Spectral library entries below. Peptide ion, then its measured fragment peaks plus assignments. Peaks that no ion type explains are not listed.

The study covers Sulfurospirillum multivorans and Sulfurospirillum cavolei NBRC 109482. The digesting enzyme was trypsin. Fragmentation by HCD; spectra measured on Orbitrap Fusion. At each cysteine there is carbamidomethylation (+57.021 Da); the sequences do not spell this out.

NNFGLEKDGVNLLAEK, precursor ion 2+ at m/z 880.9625
(120.08, 27) "Imm-F"; (129.10, 55) "y1-H2O";
(130.09, 23) "y1-NH3"; (147.11, 53) "y1";
(185.13, 11) "int(LA)"; (201.09, 9) "int(AE)";
(212.07, 23) "b2-NH3"; (229.09, 100) "b2";
(258.14, 44) "y2-H2O"; (276.16, 48) "y2";
(347.19, 95) "y3"; (359.14, 12) "b3-NH3";
(376.16, 46) "b3"; (416.16, 24) "b4-NH3";
(433.18, 35) "b4"; (460.28, 42) "y4";
(529.24, 11) "b5-NH3"; (546.27, 17) "b5";
(573.36, 14) "y5"; (586.27, 12) "b11-NH3^2";
(594.79, 19) "b11^2"; (642.81, 14) "b12-NH3^2";
(651.33, 27) "b12^2"; (658.28, 13) "b6-NH3";
(675.31, 14) "b6"; (687.40, 25) "y6";
(693.39, 23) "y13^2"; (766.92, 59) "y14^2";
(823.94, 25) "y15^2"; (843.49, 43) "y8";
(872.45, 91) "prec-NH3^2"; (918.43, 20) "b8";
(940.51, 16) "y9-H2O"; (958.52, 59) "y9";
(1074.52, 12) "b10"; (1086.62, 53) "y10";
(1188.56, 17) "b11"; (1215.66, 53) "y11";
(1301.65, 16) "b12"; (1385.76, 57) "y13";
(1414.73, 13) "b13"; (1532.84, 12) "y14"
Probability: 99%

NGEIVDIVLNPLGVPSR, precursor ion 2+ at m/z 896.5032
(102.06, 4) "Imm-E"; (155.05, 3) "b2-NH3";
(172.07, 40) "b2"; (175.12, 9) "y1";
(183.15, 2) "int(PL-CO)"; (185.16, 2) "int(IV-CO)";
(187.07, 3) "int(GE)"; (197.13, 2) "int(VP)";
(200.14, 2) "int(LN-CO)"; (201.12, 5) "int(DI-CO)";
(211.14, 3) "int(PL)"; (213.16, 4) "int(IV)";
(215.14, 4) "int(EI-CO)"; (228.13, 3) "int(LN)";
(229.12, 6) "int(DI)"; (243.13, 5) "int(EI)";
(273.12, 3) "a3"; (283.10, 4) "b3-H2O";
(284.09, 8) "b3-NH3"; (300.16, 8) "int(GEI)";
(301.11, 100) "b3"; (328.19, 12) "int(IVD)";
(341.19, 3) "y3-H2O"; (342.18, 5) "y3-NH3";
(359.20, 74) "y3"; (386.20, 5) "a4";
(396.19, 6) "b4-H2O"; (397.17, 11) "b4-NH3";
(399.22, 3) "int(GEIV)"; (414.20, 45) "b4";
(427.26, 3) "int(VDIV)"; (441.27, 4) "int(IVDI)";
(458.27, 7) "y4"; (485.27, 3) "a5";
(496.24, 8) "b5-NH3"; (513.27, 14) "b5";
(515.29, 20) "y5"; (610.28, 8) "b6-H2O";
(611.27, 7) "b6-NH3"; (628.29, 23) "b6";
(628.38, 3) "y6"; (713.38, 5) "a7";
(723.37, 6) "b7-H2O"; (724.35, 11) "b7-NH3";
(725.43, 86) "y7"; (741.38, 18) "b7";
(812.45, 2) "a8"; (822.44, 5) "b8-H2O";
(823.42, 5) "b8-NH3"; (839.47, 76) "y8";
(840.44, 8) "b8"; (936.50, 2) "b9-NH3";
(952.56, 77) "y9"; (1050.55, 2) "b10-NH3";
(1051.63, 84) "y10"; (1067.57, 2) "b10";
(1164.71, 33) "y11"; (1279.74, 77) "y12";
(1378.81, 62) "y13"; (1491.89, 14) "y14"
Probability: 99%

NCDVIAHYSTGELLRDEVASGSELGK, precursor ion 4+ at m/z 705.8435
(110.07, 6) "Imm-H"; (129.10, 50) "y1-H2O";
(130.09, 10) "y1-NH3"; (133.04, 7) "Imm-C(cam)";
(136.08, 17) "Imm-Y"; (147.11, 22) "y1";
(157.13, 6) "int(IA-CO)"; (159.08, 5) "int(TG)";
(185.13, 5) "int(IA)"; (186.12, 7) "y2-H2O";
(187.11, 8) "y2-NH3"; (204.13, 35) "y2";
(209.10, 18) "int(AH)"; (215.10, 10) "int(DV)";
(247.09, 13) "a2"; (258.05, 11) "b2-NH3";
(275.08, 47) "b2"; (276.07, 9) "int(CD)";
(301.13, 5) "int(HY)"; (315.17, 8) "int(VASG)";
(317.22, 24) "y3"; (322.19, 10) "int(IAH)";
(328.19, 9) "int(DVI)"; (339.18, 5) "y7^2";
(372.17, 6) "int(AHY)"; (373.08, 8) "b3-NH3";
(375.13, 12) "int(CDV)"; (390.11, 18) "b3";
(405.68, 6) "b7^2"; (489.18, 8) "b4";
(533.29, 6) "y5"; (590.32, 21) "y6";
(677.35, 33) "y7"; (680.86, 12) "y13^2";
(716.69, 47) "y20^3"; (737.40, 18) "y14^2";
(740.37, 36) "y21^3"; (748.39, 25) "y8";
(778.07, 45) "y22^3"; (801.92, 8) "y15^2";
(811.09, 46) "y23^3"; (830.43, 36) "y16^2";
(847.45, 6) "y9"; (849.43, 100) "y24^3";
(880.96, 28) "y17^2"; (902.77, 22) "y25^3";
(924.47, 70) "y18^2"; (997.00, 5) "y19-H2O^2";
(1006.00, 73) "y19^2"; (1074.53, 27) "y20^2";
(1110.05, 23) "y21^2"
Probability: 99%

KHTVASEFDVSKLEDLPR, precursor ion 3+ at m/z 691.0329
(110.07, 76) "Imm-H"; (120.08, 34) "Imm-F";
(175.12, 16) "y1"; (248.15, 12) "b2-H2O";
(249.13, 16) "b2-NH3"; (255.15, 11) "y2-NH3";
(266.16, 47) "b2"; (272.17, 17) "y2";
(367.21, 10) "b3"; (385.26, 96) "y3";
(435.76, 21) "y7^2"; (479.27, 27) "y8^2";
(500.28, 26) "y4"; (508.25, 21) "b9^2";
(528.81, 19) "y9^2"; (586.32, 11) "y10^2";
(629.33, 68) "y5"; (648.33, 80) "y17^3";
(659.85, 13) "y11^2"; (685.03, 31) "prec-H2O^3";
(742.41, 100) "y6"; (767.89, 24) "y13^2";
(803.41, 39) "y14^2"; (852.94, 36) "y15^2";
(870.51, 36) "y7"; (894.46, 15) "y16-H2O^2";
(903.47, 91) "y16^2"; (957.54, 78) "y8";
(962.99, 11) "y17-H2O^2"; (972.00, 23) "y17^2";
(1015.49, 30) "b9"; (1056.60, 21) "y9";
(1114.55, 16) "b10"; (1171.63, 19) "y10";
(1183.58, 9) "b11-H2O"; (1201.58, 13) "b11";
(1318.70, 16) "y11"; (1534.77, 9) "y13";
(1605.82, 9) "y14"
Probability: 99%

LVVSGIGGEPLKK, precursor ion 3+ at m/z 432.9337
(129.10, 35) "y1-H2O"; (130.09, 10) "y1-NH3";
(143.12, 21) "int(GI-CO)"; (145.06, 3) "int(SG)";
(147.11, 17) "y1"; (159.11, 16) "int(VS-CO)";
(169.10, 5) "int(VS-H2O)"; (171.11, 5) "int(GI)";
(171.15, 16) "int(VV-CO)"; (183.15, 5) "int(PL-CO)";
(185.17, 99) "a2"; (187.11, 13) "int(VS)";
(199.14, 6) "int(VV)"; (211.14, 8) "int(PL)";
(213.16, 36) "b2"; (226.12, 22) "int(VSG-H2O)";
(227.10, 3) "int(EP)"; (228.13, 2) "int(GIG)";
(240.13, 3) "int(SGI-H2O)"; (242.19, 4) "int(LK)";
(243.18, 3) "y4^2"; (244.09, 3) "int(GGE)";
(244.13, 13) "int(VSG)"; (257.20, 4) "y2-H2O";
(258.15, 6) "int(SGI)"; (275.21, 15) "y2";
(315.17, 3) "int(SGIG)"; (339.24, 24) "int(PLK)";
(341.15, 4) "int(GGEP)"; (357.21, 5) "int(VSGI)";
(364.72, 6) "y7^2"; (388.29, 3) "y3";
(421.26, 6) "y8^2"; (438.27, 2) "b5-H2O";
(449.77, 8) "y9^2"; (456.28, 3) "b5";
(484.28, 2) "y10-H2O^2"; (485.35, 47) "y4";
(493.29, 18) "y10^2"; (542.82, 6) "y11^2";
(671.41, 15) "y6"; (710.42, 4) "y7-H2O";
(728.43, 100) "y7"; (841.52, 8) "y8";
(898.54, 24) "y9"; (985.57, 32) "y10"
Probability: 99%